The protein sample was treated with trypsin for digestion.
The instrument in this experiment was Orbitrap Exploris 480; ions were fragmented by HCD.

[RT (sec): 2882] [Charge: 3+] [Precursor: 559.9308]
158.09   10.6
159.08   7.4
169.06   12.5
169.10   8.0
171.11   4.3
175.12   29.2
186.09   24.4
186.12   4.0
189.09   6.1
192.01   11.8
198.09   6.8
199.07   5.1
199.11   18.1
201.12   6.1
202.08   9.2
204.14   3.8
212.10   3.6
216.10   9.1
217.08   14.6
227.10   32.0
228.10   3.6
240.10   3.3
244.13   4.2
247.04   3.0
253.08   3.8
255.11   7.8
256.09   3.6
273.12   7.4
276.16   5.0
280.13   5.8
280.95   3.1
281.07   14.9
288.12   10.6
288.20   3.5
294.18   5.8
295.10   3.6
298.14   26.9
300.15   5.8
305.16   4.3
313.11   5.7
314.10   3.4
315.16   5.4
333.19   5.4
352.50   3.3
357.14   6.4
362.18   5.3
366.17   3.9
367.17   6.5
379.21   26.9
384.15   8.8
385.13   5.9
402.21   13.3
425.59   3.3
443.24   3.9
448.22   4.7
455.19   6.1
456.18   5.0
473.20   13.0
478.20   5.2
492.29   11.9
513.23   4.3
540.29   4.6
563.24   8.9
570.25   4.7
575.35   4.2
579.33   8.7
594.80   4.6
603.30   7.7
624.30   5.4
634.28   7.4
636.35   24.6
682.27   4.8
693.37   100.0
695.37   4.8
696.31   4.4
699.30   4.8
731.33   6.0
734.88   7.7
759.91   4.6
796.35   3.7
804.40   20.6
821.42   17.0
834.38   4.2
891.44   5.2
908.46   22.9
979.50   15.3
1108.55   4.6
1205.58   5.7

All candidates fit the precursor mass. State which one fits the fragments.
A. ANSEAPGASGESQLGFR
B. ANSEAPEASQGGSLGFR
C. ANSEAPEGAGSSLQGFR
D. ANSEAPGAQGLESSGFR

Option B, ANSEAPEASQGGSLGFR.

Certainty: 0.99
Fragment matches: 175.12 (y1), 379.21 (y3), 492.29 (y4), 579.33 (y5), 636.35 (y6), 693.37 (y7), 821.42 (y8), 908.46 (y9), 979.50 (y10), 1108.55 (y11), 1205.58 (y12), 603.30 (y12^2), 186.09 (b2), 273.12 (b3), 473.20 (b5), 570.25 (b6), 699.30 (b7), 305.16 (y2-NH3), 362.18 (y3-NH3), 804.40 (y8-NH3), 402.21 (y8-H2O^2), 891.44 (y9-NH3), 169.06 (b2-NH3), 255.11 (b3-H2O), 256.09 (b3-NH3), 384.15 (b4-H2O), 385.13 (b4-NH3), 455.19 (b5-H2O), 456.18 (b5-NH3), 682.27 (b7-NH3), 158.09 (a2), 159.08 (int. AS), 169.10 (int. AP), 171.11 (int. LG), 189.09 (int. SE-CO), 198.09 (int. SQ-H2O), 199.07 (int. SE-H2O), 199.11 (int. PE-CO), 201.12 (int. SL), 202.08 (int. NS), 216.10 (int. SQ), 217.08 (int. SE), 227.10 (int. PE), 280.13 (int. EAP-H2O), 288.12 (int. SEA), 298.14 (int. EAP), 315.16 (int. GGSL)